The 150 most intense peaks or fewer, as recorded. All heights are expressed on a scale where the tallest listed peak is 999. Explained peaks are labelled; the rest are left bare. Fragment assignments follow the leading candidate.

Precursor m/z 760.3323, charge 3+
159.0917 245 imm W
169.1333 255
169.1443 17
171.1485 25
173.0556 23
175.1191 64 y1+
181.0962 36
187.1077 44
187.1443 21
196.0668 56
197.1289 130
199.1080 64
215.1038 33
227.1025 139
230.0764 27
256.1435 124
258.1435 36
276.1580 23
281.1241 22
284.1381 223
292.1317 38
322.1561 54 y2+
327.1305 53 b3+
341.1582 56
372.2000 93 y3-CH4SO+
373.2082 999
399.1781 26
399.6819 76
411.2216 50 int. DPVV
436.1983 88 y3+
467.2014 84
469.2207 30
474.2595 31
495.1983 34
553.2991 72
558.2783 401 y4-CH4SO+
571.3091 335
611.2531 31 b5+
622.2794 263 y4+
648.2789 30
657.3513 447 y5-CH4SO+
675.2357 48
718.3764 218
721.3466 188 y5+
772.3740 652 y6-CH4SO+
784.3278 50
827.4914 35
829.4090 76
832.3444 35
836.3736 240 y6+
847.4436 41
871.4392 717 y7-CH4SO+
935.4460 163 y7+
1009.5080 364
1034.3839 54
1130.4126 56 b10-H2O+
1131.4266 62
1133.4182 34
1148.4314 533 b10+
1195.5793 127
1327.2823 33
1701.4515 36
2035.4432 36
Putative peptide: NPDFHGYDSDPVVDVWNM(+15.99)R
Est. probability: 99%
Share of listed intensity explained: 50%; Precursor neutral mass: 2277.975 Da

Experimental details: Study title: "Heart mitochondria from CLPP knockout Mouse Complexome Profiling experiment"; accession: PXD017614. The sample analysed here came from Mus musculus. Experimental condition: material: heart mitochondria; extract: digitonin, BN-PAGE gel slices. Enzyme: trypsin. MS instrument: Q Exactive. Fragment m/z values are singly charged equivalents where a charge could be assigned, and as recorded otherwise.